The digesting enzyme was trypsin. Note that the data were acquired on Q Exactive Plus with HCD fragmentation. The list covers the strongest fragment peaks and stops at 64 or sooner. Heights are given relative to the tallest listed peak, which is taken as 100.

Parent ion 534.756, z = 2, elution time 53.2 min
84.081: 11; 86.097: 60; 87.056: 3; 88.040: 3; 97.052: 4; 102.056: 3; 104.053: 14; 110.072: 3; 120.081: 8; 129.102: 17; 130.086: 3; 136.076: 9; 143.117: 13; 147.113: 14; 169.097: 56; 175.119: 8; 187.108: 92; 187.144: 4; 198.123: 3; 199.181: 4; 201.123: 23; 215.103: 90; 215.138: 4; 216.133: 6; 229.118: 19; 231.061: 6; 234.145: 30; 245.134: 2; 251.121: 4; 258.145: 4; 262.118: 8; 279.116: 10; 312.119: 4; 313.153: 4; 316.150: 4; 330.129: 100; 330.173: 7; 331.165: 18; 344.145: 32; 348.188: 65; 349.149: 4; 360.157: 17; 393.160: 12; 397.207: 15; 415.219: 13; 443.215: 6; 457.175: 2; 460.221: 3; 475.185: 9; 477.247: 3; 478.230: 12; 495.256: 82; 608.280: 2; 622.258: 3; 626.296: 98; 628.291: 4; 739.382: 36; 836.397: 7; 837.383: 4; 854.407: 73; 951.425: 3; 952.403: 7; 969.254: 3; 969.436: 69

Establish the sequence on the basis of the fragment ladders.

Taking the precursor at m/z 534.756 with its charge of 2+, we get a neutral mass of 1067.497 Da.

y ions: C-terminus first, starting mass water plus a proton (19.018):
y1 147.113: +128.095 = K
y2 234.145: +87.032 = S
y3 348.188: +114.043 = N
y4 495.256: +147.068 = F
y5 626.296: +131.040 = M
y6 739.382: +113.086 = L/I
y7 854.407: +115.025 = D
y8 969.436: +115.029 = D
Intact peptide (MH+) less the final y ion: 99.07 = V

The b ions, taken from the N-terminus, build up from a proton (1.007):
b2 215.103: +214.096 = possibly D + V
b3 330.129: +115.026 = D
b4 443.215: +113.086 = L/I

Match: VDDLMFNSK, calculated mass 1067.496 Da. Telling L from I takes more than these masses.

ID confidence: 99%
Identified fragments:
imm K-NH3	84.081
imm L/I	86.097
imm N	87.056
imm D	88.040
imm M	104.053
imm F	120.081
y1-H2O+	129.102
y1-NH3+	130.086
y1+	147.113
a2+	187.108
internal DL-CO	201.123
b2+	215.103
y2-H2O+	216.133
internal DL	229.118
internal DD	231.061
y2+	234.145
internal LM	245.134
internal MF-CO	251.121
internal FN	262.118
internal MF	279.116
b3-H2O+	312.119
b3+	330.129
y3-H2O+	330.173
internal DDL	344.145
y3+	348.188
internal FNS	349.149
internal DLM	360.157
internal MFN	393.160
a4+	415.219
b4+	443.215
internal DDLM	475.185
y4-H2O+	477.247
y4-NH3+	478.230
y4+	495.256
y5-H2O+	608.280
y5+	626.296
y6+	739.382
y7-H2O+	836.397
y7-NH3+	837.383
y7+	854.407
y8-H2O+	951.425
y8-NH3+	952.403
y8+	969.436